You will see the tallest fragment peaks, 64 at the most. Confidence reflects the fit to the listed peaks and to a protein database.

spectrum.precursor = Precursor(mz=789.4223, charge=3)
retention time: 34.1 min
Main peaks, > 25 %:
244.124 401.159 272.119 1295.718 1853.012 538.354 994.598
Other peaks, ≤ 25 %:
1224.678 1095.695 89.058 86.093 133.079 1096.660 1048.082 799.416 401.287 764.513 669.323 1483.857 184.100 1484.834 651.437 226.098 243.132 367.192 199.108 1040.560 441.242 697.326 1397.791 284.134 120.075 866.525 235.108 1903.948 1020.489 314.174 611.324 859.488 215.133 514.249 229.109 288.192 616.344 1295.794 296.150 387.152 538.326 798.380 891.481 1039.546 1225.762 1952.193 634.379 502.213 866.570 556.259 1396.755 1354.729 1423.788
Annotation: 243.132 is int EI, 244.124 is a2, 272.119 is b2, 401.159 is b3, 401.287 is y3, 514.249 is b4, 538.354 is y4, 651.437 is y5, 764.513 is y6, 799.416 is y14(2+), 891.481 is y16(2+), 994.598 is y8, 1039.546 is y19-17(2+), 1048.082 is y19(2+), 1224.678 is y10, 1295.718 is y11, 1396.755 is y12, 1853.012 is y17
Ranking:
#1 [Carbamidomethyl]-DVEIAAINSTAETETLLHLIR: 65%
#2 D[Carbamidomethyl]VEIAAINSTAETETLLHLIR: 10%
Observed mass: 2365.245 Da

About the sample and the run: Experimental condition: organism: Helicobacter pylori. The protease here was trypsin.